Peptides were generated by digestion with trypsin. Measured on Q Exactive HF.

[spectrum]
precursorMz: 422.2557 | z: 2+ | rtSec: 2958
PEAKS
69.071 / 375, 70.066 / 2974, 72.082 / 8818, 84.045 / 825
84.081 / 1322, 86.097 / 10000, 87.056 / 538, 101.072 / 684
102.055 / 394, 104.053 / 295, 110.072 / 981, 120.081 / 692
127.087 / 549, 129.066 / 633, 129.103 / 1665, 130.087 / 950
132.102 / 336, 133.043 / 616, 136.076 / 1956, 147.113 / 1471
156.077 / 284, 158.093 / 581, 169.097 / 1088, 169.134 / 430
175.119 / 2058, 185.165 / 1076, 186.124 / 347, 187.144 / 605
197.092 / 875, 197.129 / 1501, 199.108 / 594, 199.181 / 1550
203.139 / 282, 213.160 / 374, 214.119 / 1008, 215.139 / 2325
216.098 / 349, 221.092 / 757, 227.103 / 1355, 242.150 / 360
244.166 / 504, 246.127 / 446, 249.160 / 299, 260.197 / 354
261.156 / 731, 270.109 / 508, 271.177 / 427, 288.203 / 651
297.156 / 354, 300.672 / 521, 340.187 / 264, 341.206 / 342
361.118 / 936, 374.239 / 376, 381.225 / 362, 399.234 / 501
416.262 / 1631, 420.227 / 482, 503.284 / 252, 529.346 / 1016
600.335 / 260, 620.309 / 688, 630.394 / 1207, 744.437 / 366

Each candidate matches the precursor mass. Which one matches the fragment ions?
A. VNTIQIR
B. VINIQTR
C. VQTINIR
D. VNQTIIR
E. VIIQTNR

A, sequence VNTIQIR. b and y ions matched in the spectrum: 7 for A, 3 for B, 3 for C, 5 for D and 3 for E.

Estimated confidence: 0.99
What each peak is: 72.082 imm. V; 84.045 imm. Q-NH3; 86.097 imm. L/I; 87.056 imm. N; 101.072 imm. Q; 158.093 y1-NH3; 175.119 y1; 186.124 a2; 187.144 internal TI-CO; 197.092 b2-NH3; 197.129 internal TI-H2O; 214.119 b2; 215.139 internal TI; 216.098 internal NT; 242.150 internal IQ; 271.177 y2-NH3; 288.203 y2; 297.156 b3-H2O; 399.234 y3-NH3; 416.262 y3; 529.346 y4; 630.394 y5; 744.437 y6